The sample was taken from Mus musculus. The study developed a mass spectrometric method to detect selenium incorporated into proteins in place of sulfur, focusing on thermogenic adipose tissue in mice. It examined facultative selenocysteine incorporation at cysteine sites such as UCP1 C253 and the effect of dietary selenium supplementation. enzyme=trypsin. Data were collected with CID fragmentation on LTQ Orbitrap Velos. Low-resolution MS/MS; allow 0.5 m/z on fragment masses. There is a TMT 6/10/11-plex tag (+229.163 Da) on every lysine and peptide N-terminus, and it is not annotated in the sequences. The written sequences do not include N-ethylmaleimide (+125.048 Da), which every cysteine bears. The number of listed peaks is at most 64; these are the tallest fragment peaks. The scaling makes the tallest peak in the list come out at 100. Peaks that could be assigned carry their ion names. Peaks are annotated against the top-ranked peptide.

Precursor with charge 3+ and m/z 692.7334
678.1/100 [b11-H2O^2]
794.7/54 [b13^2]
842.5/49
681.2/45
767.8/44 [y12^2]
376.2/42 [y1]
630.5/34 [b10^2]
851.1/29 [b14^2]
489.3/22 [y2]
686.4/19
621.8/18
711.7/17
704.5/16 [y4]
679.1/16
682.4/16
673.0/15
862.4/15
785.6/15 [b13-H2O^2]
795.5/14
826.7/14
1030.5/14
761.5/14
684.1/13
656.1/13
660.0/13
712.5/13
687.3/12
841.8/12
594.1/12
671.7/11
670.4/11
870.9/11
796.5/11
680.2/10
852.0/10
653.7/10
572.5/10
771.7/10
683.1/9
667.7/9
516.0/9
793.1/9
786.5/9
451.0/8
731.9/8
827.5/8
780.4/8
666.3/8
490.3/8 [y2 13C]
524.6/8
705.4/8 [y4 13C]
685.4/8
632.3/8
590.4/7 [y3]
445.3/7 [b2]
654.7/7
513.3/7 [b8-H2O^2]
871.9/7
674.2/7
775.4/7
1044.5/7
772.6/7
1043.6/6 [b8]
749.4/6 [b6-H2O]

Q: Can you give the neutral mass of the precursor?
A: Neutral mass = 3 × (m/z − 1.00728) = 2075.178 Da.

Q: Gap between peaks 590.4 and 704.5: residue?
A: The spacing of 114.1 matches asparagine (N), whose residue mass is 114.0.

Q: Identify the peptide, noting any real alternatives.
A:
- SQPGPAYLDTLNTLK: 99%

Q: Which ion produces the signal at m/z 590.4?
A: The peak at m/z 590.4 is the ion y3, which here means the last 3 residues (TLK), charge 1+.

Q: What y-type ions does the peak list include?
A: y1, y2, y3, y4 and y12.

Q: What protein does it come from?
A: Utrophin (Utrn, E9Q6R7), residues 906 to 920.

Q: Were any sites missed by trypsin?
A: Count: 0.